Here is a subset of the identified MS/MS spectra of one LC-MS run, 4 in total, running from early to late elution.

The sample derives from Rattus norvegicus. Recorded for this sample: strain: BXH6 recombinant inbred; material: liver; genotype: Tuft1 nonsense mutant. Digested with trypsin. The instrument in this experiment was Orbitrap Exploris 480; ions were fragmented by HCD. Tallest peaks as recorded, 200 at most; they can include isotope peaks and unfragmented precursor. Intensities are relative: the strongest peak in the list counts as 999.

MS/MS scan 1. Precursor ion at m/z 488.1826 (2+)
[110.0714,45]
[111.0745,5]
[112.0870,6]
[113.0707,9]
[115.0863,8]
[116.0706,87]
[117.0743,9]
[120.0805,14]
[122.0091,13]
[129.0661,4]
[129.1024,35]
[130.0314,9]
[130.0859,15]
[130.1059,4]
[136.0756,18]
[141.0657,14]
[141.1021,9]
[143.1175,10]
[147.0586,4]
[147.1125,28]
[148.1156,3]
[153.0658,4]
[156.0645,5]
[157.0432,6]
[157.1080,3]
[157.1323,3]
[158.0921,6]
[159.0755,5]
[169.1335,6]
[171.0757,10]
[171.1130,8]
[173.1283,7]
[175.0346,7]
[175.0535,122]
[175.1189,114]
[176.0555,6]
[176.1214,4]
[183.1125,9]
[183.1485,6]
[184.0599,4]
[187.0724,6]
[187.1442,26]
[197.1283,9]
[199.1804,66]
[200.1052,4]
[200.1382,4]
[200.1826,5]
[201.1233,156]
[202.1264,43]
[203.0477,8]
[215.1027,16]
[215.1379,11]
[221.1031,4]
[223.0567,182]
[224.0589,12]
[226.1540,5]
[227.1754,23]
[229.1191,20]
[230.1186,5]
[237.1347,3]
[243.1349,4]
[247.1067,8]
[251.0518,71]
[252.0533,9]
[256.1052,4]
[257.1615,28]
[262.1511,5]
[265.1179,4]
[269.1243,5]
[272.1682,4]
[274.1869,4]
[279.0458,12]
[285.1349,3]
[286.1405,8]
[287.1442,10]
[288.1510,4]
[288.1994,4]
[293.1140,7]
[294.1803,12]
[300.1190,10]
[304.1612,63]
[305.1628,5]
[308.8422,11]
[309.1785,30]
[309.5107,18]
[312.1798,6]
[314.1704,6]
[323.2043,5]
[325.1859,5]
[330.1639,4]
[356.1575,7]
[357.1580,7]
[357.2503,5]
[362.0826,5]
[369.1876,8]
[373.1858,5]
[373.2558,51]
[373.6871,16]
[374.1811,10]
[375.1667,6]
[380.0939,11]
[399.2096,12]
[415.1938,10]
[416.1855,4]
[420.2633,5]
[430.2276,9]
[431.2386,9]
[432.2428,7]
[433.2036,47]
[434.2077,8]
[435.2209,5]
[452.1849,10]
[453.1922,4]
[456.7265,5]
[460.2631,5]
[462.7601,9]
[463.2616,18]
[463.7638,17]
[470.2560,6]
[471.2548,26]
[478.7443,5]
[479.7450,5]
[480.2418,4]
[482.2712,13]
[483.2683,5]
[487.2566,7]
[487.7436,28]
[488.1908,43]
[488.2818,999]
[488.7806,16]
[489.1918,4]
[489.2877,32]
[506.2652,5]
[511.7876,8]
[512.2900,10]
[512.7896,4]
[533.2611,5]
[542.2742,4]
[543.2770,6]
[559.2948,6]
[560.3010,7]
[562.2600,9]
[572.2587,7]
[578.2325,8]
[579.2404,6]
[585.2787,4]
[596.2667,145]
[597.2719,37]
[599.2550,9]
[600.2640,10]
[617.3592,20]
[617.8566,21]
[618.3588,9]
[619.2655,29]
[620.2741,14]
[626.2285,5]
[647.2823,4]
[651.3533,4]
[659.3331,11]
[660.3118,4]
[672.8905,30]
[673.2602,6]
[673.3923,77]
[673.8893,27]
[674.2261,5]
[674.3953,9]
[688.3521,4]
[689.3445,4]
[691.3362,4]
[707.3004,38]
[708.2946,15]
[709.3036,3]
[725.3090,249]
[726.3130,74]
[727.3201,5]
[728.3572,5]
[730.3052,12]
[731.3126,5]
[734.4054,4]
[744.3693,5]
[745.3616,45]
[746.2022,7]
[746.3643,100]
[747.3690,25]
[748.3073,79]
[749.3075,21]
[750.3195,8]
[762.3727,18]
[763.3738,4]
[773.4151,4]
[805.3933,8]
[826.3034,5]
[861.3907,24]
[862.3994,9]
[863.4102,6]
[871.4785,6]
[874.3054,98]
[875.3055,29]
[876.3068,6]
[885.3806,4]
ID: TC[Methylthio]EYEER, probability 0.99
Mods: methylthio (MMTS) blocking on C2 | Precursor error: +3.4 ppm | Share of listed intensity explained: 27% | Measured neutral mass: 974.351 Da
Matched peaks: 112.09 is immonium R-NH3, 136.08 is immonium Y, 157.11 is y1-H2O, 158.09 is y1-NH3, 175.12 is y1, 176.12 is y1 isotope, 223.06 is a2, 224.06 is a2 isotope, 251.05 is b2, 252.05 is b2 isotope, 304.16 is y2, 305.16 is y2 isotope, 362.08 is b3-H2O, 380.09 is b3, 415.19 is y3-H2O, 433.20 is y3, 434.21 is y3 isotope, 596.27 is y4, 597.27 is y4 isotope, 707.30 is y5-H2O, 725.31 is y5, 726.31 is y5 isotope, 727.32 is y5 2nd isotope, 874.31 is y6, 875.31 is y6 isotope, 876.31 is y6 2nd isotope

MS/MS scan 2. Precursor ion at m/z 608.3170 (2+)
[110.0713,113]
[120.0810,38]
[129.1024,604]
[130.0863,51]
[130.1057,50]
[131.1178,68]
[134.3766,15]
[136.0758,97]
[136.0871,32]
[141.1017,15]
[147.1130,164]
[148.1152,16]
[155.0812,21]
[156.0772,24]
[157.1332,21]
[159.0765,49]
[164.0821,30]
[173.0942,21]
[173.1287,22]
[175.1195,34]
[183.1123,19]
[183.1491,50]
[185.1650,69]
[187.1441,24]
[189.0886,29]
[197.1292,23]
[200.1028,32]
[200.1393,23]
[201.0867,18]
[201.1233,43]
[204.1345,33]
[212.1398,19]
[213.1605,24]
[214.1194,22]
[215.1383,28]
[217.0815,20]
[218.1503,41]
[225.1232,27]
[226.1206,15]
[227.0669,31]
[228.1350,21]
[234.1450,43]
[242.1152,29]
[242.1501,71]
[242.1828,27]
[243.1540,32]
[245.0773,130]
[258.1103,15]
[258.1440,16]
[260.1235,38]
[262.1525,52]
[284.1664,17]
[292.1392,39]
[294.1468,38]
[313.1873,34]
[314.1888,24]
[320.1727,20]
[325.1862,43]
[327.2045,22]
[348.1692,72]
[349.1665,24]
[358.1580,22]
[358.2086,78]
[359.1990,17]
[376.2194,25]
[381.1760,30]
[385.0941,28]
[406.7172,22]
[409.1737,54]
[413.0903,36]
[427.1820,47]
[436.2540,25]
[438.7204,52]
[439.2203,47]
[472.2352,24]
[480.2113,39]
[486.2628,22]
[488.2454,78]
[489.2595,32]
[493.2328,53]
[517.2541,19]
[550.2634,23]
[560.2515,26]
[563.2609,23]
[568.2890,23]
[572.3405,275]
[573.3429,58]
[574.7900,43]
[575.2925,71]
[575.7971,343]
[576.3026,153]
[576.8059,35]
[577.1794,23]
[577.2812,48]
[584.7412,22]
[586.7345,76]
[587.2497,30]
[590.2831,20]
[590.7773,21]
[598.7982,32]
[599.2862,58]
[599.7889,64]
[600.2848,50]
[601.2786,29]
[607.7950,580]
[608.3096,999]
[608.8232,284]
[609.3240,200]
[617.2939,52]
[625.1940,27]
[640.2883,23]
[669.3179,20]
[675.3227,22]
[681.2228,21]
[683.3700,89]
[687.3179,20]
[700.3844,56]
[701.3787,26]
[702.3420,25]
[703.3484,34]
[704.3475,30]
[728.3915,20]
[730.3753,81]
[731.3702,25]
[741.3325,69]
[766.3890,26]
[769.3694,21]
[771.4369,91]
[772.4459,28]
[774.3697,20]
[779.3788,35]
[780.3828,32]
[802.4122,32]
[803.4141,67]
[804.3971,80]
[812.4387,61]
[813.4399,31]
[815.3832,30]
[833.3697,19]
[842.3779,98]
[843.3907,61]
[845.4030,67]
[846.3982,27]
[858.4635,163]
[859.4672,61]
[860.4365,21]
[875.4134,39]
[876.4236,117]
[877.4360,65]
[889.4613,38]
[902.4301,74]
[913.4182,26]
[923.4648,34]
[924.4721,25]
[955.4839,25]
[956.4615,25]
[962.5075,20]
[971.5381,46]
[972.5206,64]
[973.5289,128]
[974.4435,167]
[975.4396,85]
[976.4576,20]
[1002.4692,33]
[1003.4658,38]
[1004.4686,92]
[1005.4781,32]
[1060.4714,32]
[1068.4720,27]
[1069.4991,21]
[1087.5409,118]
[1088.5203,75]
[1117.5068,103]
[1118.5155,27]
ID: KLEDLEPESR, probability 0.90; EDLSAQPVQTK, probability 0.05
The evidence is split between these peptides.
Mods: none | Precursor error: +4.2 ppm | Share of listed intensity explained: 8% | From protein: Large ribosomal subunit protein mL54 (Mrpl54, A6K8A2) | Species: Rattus norvegicus | Measured neutral mass: 1214.619 Da
Matched peaks for the first candidate: 175.12 is y1, 242.18 is b2, 262.15 is y2, 486.26 is b4, 488.25 is y4, 599.29 is y5-H2O, 617.29 is y5, 728.39 is b6, 730.38 is y6, 845.40 is y7, 974.44 is y8, 975.44 is y8 isotope, 1087.54 is y9

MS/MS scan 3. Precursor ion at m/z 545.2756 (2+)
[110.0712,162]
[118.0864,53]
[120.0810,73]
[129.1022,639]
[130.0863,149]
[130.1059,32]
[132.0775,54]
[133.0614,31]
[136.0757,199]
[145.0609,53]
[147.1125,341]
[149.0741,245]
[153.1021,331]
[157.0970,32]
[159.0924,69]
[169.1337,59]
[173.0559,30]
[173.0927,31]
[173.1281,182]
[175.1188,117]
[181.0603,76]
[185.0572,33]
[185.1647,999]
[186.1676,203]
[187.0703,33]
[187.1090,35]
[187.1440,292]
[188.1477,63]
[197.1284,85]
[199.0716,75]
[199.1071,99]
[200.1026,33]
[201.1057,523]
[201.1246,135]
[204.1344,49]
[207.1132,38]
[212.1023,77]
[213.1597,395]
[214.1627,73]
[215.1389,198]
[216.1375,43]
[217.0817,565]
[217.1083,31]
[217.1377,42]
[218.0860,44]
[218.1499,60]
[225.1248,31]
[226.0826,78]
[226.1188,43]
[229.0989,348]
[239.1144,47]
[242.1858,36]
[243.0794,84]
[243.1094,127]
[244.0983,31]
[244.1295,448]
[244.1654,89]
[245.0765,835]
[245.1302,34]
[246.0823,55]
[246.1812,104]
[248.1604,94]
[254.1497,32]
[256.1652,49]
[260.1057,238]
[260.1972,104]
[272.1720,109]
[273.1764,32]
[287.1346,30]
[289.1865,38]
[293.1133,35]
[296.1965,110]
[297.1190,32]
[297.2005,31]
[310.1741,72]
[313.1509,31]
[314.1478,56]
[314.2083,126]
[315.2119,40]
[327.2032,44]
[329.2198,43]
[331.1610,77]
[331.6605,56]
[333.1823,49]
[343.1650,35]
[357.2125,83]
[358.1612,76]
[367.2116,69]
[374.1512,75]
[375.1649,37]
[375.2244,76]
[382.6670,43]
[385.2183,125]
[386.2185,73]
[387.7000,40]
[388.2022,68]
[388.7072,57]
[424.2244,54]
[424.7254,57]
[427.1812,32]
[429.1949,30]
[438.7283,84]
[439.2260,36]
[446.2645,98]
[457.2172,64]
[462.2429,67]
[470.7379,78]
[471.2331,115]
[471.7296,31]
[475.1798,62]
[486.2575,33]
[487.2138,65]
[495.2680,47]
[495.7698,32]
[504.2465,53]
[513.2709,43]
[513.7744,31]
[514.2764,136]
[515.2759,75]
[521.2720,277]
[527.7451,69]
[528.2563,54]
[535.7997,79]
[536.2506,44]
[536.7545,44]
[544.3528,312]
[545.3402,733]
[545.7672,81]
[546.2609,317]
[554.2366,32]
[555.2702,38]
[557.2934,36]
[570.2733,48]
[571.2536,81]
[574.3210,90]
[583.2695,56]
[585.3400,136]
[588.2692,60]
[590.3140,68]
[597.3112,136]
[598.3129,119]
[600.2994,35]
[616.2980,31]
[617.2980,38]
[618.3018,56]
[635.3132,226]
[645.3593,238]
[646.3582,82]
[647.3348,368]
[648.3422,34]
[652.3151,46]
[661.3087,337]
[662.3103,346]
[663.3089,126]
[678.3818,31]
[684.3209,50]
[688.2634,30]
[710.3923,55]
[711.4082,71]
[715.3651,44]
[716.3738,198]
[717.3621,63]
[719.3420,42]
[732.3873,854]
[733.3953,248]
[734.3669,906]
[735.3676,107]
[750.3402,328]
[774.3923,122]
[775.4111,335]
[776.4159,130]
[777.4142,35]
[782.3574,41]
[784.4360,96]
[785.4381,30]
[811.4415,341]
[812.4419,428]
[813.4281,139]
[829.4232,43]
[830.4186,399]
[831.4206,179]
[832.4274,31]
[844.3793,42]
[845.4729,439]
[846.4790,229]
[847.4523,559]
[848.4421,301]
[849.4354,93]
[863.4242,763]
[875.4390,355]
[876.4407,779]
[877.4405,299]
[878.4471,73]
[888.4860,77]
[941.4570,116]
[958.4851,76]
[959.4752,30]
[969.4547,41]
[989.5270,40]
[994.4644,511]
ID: DELSAQAEVK, probability 0.99
Mods: none | Precursor error: +1.5 ppm | Share of listed intensity explained: 19% | From protein: Spectrin beta chain, non-erythrocytic 2 (Sptbn2, Q9QWN8) | Species: Rattus norvegicus | Measured neutral mass: 1088.537 Da
Matched peaks: 129.10 is y1-H2O, 130.09 is y1-NH3, 130.11 is y1-H2O isotope, 147.11 is y1, 217.08 is a2, 218.09 is a2 isotope, 245.08 is b2, 246.08 is b2 isotope, 246.18 is y2, 357.21 is y3-H2O, 358.16 is b3, 375.22 is y3, 427.18 is b4-H2O, 446.26 is y4, 536.75 is precursor-NH3 2+, 557.29 is y5-NH3, 574.32 is y5, 645.36 is y6, 646.36 is y6 isotope, 715.37 is y7-NH3, 732.39 is y7, 733.40 is y7 isotope, 844.38 is b8, 845.47 is y8, 846.48 is y8 isotope
Likely interfering peptide: SGVISGGASDLK [z=2] - 145.06 is b2, 244.13 is b3, 260.20 is y2, 590.31 is y6, 647.33 is y7, 734.37 is y8, 847.45 is y9

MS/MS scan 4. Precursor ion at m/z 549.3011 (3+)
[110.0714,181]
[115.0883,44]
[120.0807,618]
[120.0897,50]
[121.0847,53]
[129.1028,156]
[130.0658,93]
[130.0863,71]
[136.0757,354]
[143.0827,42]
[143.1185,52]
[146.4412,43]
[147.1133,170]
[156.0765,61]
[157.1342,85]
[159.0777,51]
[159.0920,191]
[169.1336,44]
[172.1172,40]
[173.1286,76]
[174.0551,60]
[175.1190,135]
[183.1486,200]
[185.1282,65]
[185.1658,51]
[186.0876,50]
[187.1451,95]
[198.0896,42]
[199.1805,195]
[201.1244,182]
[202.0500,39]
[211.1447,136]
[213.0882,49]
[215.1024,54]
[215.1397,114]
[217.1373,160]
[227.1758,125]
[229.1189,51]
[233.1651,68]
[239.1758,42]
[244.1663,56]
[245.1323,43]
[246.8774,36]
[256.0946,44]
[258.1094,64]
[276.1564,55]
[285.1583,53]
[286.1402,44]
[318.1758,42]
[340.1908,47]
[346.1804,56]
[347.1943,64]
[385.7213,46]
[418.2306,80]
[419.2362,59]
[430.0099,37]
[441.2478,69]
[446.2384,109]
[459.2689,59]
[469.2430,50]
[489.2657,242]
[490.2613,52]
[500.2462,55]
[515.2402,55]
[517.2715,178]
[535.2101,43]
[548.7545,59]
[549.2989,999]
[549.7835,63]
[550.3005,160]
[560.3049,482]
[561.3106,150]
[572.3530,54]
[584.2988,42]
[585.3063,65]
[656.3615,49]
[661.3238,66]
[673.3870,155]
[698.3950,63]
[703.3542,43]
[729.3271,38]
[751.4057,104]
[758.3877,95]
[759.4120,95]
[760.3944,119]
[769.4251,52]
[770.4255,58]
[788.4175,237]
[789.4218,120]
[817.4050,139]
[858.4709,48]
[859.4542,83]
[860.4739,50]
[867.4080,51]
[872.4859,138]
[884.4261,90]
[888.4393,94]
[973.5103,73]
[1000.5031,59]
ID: MLTLLGSAADIAAAAEK, probability 0.99
Mods: none | Precursor error: +3.5 ppm | Share of listed intensity explained: 38% | From protein: E3 ubiquitin-protein ligase (Dtx3l, D3Z8X6) | Species: Rattus norvegicus | Measured neutral mass: 1644.881 Da
Matched peaks: 129.10 is y1-H2O, 130.09 is y1-NH3, 147.11 is y1, 217.14 is a2, 245.13 is b2, 258.11 is int(AAD), 276.16 is y2, 285.16 is int(AAAA), 346.18 is b3, 347.19 is y3, 418.23 is y4, 459.27 is b4, 489.27 is y5, 549.30 is precursor 3+, 560.30 is y6, 561.31 is y6 isotope, 572.35 is b5, 656.36 is y7-NH3, 673.39 is y7, 698.40 is b7-H2O, 769.43 is b8-H2O, 788.42 is y8, 789.42 is y8 isotope, 858.47 is b9, 859.45 is y9, 973.51 is b10, 1000.50 is y11-NH3